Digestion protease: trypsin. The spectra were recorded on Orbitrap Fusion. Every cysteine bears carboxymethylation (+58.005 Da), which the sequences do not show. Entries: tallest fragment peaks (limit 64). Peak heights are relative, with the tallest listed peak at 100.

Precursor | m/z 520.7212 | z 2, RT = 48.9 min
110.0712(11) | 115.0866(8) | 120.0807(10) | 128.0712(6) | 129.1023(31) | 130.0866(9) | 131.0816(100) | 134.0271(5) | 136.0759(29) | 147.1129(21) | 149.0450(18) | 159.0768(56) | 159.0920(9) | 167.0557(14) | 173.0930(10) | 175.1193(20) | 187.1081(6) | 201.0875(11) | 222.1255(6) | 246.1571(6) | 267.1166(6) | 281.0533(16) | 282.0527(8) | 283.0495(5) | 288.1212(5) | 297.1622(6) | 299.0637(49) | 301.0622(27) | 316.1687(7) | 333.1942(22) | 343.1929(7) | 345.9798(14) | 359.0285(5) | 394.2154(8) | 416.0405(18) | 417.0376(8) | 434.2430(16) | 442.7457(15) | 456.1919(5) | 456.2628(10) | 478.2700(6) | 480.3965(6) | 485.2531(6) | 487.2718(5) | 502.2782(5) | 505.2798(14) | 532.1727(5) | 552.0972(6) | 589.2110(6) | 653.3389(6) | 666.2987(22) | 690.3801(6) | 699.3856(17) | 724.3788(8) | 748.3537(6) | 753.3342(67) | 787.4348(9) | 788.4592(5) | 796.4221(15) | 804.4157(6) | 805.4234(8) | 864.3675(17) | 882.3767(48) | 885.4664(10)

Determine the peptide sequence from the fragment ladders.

Given a precursor m/z of 520.7212 and a charge of 2+, the neutral mass equals 1039.428 Da.

y ions: C-terminus first, starting mass water plus a proton (19.018):
y1 147.1129: +128.0951 = K
y2 333.1942: +186.0813 = W
y3 434.2430: +101.0488 = T
y4 505.2798: +71.0368 = A
y5 666.2987: +161.0189 = C(+58.01)
y6 753.3342: +87.0355 = S
y7 882.3767: +129.0425 = E
Mass difference, last y ion to MH+: 158.06 = a gap that could be A + S, or G + T

b series | from N-terminus | start H+ (1.007):
b2 159.0768: +158.0695 = a gap that could be A + S, or G + T
b3 288.1212: +129.0444 = E

So far the sequence reads <158.0695>ESCATWK, with masses in place of the unread parts.

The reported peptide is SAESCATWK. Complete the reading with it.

SA accounts for the 158.0695 gap (calc. 158.069).
The whole peptide comes to 1039.428 Da, against 1039.428 measured.

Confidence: very strong
Fragment matches: 129.1023 -> y1-H2O, 130.0866 -> y1-NH3, 131.0816 -> a2, 147.1129 -> y1, 159.0768 -> b2, 159.0920 -> imm W, 173.0930 -> int. AT, 201.0875 -> int. AE, 288.1212 -> b3, 316.1687 -> y2-NH3, 333.1942 -> y2, 434.2430 -> y3, 487.2718 -> y4-H2O, 505.2798 -> y4, 666.2987 -> y5, 753.3342 -> y6, 864.3675 -> y7-H2O, 882.3767 -> y7